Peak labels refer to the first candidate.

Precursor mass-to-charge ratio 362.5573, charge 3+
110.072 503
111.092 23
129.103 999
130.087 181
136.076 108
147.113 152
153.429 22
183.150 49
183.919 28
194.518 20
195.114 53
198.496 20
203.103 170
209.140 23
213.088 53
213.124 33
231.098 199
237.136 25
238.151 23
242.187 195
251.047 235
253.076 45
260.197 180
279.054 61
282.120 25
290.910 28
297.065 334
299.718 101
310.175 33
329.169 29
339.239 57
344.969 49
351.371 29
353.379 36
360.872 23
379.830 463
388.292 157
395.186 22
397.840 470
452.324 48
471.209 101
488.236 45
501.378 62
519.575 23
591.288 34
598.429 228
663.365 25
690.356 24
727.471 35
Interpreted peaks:
  147.113 y1 +K
  260.197 y2 +L
  388.292 y3 +K
  501.378 y4 +L
  598.429 y5 +P
  299.718 y5^2
  727.471 y6 +E
  488.236 b4
  129.103 y1-H2O
  130.087 y1-NH3
  242.187 y2-H2O
  213.124 b2-NH3
  471.209 b4-NH3
  339.239 internal-PLK
  452.324 internal-PLKL
Ranking: {"KTEEPLKLK": "confident, 99%"}
Elemental formula: C49H88N12O15
Mass error: +0.8 ppm
Backbone bonds with an ion: 6 of 8
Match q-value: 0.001
Protein match: Calponin-homology (CH) domain-containing protein (A0A913WYH0)
Protein positions: 2501-2509
Protein's organism: Exaiptasia diaphana
Stretches of unproven order: K1-E3

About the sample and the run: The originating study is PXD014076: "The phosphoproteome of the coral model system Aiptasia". The sample material stems from Exaiptasia diaphana. Experimental condition: material: whole anemones; extract: TiO2 phosphopeptide enrichment after high pH fractionation. The sample was digested using trypsin. Multiply charged fragments may be listed at their singly charged m/z, since the data were charge-deconvoluted.